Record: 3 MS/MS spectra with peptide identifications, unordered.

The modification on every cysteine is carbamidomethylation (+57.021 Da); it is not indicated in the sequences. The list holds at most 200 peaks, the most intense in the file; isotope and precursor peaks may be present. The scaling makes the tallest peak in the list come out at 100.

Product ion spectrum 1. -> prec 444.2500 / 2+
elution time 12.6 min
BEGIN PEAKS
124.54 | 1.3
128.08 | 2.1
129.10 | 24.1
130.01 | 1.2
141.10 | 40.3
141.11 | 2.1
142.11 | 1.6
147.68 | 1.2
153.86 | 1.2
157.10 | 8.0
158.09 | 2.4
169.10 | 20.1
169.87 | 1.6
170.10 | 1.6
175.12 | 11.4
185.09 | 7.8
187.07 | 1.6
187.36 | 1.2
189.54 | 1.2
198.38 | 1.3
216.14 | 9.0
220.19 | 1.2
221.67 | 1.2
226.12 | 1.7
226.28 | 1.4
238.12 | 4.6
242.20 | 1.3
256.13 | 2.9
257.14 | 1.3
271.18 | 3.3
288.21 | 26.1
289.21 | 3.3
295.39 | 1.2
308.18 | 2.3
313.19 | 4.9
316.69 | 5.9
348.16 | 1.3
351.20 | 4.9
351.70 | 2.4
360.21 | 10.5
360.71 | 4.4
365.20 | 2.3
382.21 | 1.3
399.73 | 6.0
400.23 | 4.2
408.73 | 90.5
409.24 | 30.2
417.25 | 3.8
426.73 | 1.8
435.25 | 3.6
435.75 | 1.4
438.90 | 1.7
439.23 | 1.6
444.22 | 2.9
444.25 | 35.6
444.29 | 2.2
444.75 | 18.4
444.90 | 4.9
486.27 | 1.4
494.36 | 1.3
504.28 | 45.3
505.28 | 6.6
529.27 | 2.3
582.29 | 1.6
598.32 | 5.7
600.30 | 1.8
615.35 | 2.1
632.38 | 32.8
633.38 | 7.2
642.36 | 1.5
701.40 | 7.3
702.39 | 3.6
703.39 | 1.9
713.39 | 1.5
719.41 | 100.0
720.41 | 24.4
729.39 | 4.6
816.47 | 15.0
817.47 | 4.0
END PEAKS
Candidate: APSKSELR (prob. 0.99)
Peak labels: 175.12 y1, 288.21 y2, 417.25 y3, 504.28 y4, 632.38 y5, 316.69 y5++, 719.41 y6, 360.21 y6++, 816.47 y7, 408.73 y7++, 169.10 b2, 256.13 b3, 600.30 b6, 713.39 b7, 158.09 y1-NH3, 271.18 y2-NH3, 486.27 y4-H2O, 615.35 y5-NH3, 308.18 y5-NH3++, 701.40 y6-H2O, 351.20 y6-H2O++, 399.73 y7-H2O++, 238.12 b3-H2O, 582.29 b6-H2O, 141.10 a2, 435.25 parent-H2O++, 444.25 parent++, 157.10 internal-PS-CO, 185.09 internal-PS, 216.14 internal-SK, 313.19 internal-PSK, 529.27 internal-PSKSE, 142.11 a2 13C, 170.10 b2 13C, 289.21 y2 13C, 351.70 y6-H2O++ 13C, 360.71 y6++ 13C, 409.24 y7++ 13C, 435.75 parent-H2O++ 13C, 444.75 parent++ 13C, 505.28 y4 13C, 633.38 y5 13C, 720.41 y6 13C, 817.47 y7 13C

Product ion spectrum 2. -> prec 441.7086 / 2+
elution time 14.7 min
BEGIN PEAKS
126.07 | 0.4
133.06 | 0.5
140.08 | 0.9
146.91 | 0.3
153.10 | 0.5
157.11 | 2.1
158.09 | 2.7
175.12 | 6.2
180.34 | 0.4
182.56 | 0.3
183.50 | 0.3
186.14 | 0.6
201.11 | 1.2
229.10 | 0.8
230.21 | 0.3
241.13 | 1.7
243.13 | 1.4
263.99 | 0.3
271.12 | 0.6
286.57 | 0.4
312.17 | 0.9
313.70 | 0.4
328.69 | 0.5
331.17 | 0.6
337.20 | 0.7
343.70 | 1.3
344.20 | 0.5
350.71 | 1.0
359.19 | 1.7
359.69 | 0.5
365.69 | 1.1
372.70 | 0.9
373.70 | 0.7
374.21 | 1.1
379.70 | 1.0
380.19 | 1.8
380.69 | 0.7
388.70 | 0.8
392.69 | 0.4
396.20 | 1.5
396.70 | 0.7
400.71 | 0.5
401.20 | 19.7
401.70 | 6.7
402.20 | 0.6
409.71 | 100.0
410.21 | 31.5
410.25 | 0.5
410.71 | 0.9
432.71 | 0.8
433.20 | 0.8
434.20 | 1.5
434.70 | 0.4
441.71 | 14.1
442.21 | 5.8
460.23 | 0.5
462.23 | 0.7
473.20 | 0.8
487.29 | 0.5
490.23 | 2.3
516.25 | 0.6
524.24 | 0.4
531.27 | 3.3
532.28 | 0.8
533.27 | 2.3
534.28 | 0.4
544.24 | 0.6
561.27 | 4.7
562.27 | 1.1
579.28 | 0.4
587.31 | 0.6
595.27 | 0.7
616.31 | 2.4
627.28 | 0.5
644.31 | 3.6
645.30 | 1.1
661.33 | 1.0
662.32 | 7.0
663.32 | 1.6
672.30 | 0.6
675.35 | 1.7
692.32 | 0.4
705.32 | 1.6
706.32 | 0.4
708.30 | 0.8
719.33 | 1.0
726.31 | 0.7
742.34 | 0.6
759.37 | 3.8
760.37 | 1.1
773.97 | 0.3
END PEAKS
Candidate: RMAMAM[Oxidation]R (prob. 0.90)
Peak labels: 175.12 y1, 524.24 y4, 595.27 y5, 726.31 y6, 359.19 b3, 490.23 b4, 561.27 b5, 708.30 b6, 157.11 y1-H2O, 158.09 y1-NH3, 460.23 y4-CH4SO, 531.27 y5-CH4SO, 662.32 y6-CH4SO, 271.12 b2-NH3, 473.20 b4-NH3, 544.24 b5-NH3, 644.31 b6-CH4SO, 462.23 a4, 533.27 a5, 409.71 parent-CH4SO++, 432.71 parent-H2O++, 433.20 parent-NH3++, 441.71 parent++, 410.21 parent-CH4SO++ 13C, 410.71 parent-CH4SO++ 13C2, 442.21 parent++ 13C, 532.28 y5-CH4SO 13C, 534.28 a5 13C, 562.27 b5 13C, 663.32 y6-CH4SO 13C

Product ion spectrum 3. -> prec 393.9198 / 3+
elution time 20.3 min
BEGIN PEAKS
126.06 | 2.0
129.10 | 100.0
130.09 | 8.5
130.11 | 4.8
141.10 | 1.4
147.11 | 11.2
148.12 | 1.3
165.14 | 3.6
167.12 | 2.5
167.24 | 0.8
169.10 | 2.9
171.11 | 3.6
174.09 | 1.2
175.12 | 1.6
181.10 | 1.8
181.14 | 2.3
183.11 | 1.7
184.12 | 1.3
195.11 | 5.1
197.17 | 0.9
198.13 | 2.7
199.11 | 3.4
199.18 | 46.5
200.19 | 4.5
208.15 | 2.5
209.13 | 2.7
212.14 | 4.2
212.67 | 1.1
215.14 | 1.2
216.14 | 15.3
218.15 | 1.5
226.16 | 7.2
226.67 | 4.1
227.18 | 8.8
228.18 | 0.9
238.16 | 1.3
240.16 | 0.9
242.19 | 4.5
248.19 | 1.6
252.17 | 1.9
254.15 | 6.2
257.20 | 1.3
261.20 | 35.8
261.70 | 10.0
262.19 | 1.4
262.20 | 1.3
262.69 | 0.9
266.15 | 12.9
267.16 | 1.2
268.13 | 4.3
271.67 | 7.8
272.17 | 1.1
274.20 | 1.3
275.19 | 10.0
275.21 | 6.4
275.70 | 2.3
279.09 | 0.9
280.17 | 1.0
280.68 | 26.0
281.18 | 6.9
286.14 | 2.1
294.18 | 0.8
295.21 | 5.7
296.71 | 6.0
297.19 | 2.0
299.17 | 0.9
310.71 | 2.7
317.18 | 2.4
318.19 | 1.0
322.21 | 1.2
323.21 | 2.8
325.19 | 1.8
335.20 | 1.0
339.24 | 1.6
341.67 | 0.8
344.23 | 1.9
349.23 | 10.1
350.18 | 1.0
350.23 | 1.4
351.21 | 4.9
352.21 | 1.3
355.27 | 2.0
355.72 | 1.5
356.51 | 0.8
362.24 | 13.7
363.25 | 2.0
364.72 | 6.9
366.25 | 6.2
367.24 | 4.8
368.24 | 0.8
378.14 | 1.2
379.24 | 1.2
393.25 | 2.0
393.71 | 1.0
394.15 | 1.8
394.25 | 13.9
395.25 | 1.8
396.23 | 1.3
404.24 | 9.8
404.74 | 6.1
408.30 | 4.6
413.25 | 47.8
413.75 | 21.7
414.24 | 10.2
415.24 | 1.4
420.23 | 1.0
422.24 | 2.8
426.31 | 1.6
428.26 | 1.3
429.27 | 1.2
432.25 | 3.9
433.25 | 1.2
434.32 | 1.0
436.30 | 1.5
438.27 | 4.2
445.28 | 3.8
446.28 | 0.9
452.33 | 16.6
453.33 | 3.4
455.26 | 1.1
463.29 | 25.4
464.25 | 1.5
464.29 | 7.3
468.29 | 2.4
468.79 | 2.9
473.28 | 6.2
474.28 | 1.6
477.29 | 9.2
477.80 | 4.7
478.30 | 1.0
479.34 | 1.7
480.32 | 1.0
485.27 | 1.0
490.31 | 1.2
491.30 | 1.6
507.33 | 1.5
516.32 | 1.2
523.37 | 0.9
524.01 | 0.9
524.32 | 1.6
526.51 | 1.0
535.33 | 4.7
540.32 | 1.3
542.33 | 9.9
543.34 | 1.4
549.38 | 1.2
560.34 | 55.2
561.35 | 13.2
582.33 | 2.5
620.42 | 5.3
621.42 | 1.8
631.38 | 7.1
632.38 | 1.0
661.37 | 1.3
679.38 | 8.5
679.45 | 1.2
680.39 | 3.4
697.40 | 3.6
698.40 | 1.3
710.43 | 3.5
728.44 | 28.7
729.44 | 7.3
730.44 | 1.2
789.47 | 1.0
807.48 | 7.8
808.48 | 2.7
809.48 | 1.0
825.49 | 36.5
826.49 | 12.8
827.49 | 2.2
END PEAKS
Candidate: LIKPPAPTSKK (prob. 0.99)
Peak labels: 147.11 y1, 275.21 y2, 362.24 y3, 463.29 y4, 560.34 y5, 280.68 y5++, 631.38 y6, 728.44 y7, 364.72 y7++, 825.49 y8, 413.25 y8++, 477.29 y9++, 227.18 b2, 355.27 b3, 452.33 b4, 226.67 b4++, 549.38 b5, 275.19 b5++, 620.42 b6, 310.71 b6++, 129.10 y1-H2O, 130.09 y1-NH3, 257.20 y2-H2O, 344.23 y3-H2O, 445.28 y4-H2O, 542.33 y5-H2O, 271.67 y5-H2O++, 710.43 y7-H2O, 355.72 y7-H2O++, 807.48 y8-H2O, 404.24 y8-H2O++, 468.29 y9-H2O++, 434.32 b4-H2O, 218.15 b4-NH3++, 199.18 a2, 141.10 internal-PA-CO, 167.12 internal-PP-CO, 169.10 internal-PA, 171.11 internal-PT-CO, 181.10 internal-PT-H2O, 195.11 internal-PP, 198.13 internal-SK-H2O, 199.11 internal-PT, 216.14 internal-SK, 226.16 internal-KP, 242.19 internal-IK, 266.15 internal-PPA, 268.13 internal-PTS-H2O, 286.14 internal-PTS, 299.17 internal-TSK-H2O, 317.18 internal-TSK, 323.21 internal-KPP, 339.24 internal-IKP, 394.25 internal-KPPA, 414.24 internal-PTSK, 436.30 internal-IKPP, 464.25 internal-PPAPT, 582.33 internal-PAPTSK, 130.11 y1-H2O 13C, 148.12 y1 13C, 200.19 a2 13C, 228.18 b2 13C, 267.16 internal-PPA 13C, 272.17 y5-H2O++ 13C, 275.70 b5++ 13C, 281.18 y5++ 13C, 318.19 internal-TSK 13C, 363.25 y3 13C, 395.25 internal-KPPA 13C, 404.74 y8-H2O++ 13C, 413.75 y8++ 13C, 415.24 internal-PTSK 13C, 446.28 y4-H2O 13C, 453.33 b4 13C, 464.29 y4 13C, 477.80 y9++ 13C, 478.30 y9++ 13C2, 543.34 y5-H2O 13C, 561.35 y5 13C, 621.42 b6 13C, 632.38 y6 13C, 729.44 y7 13C, 730.44 y7 13C2, 808.48 y8-H2O 13C, 809.48 y8-H2O 13C2, 826.49 y8 13C, 827.49 y8 13C2

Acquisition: The peptides result from digestion with trypsin. For these measurements the instrument was Orbitrap Exploris 480 and fragmentation was done by HCD.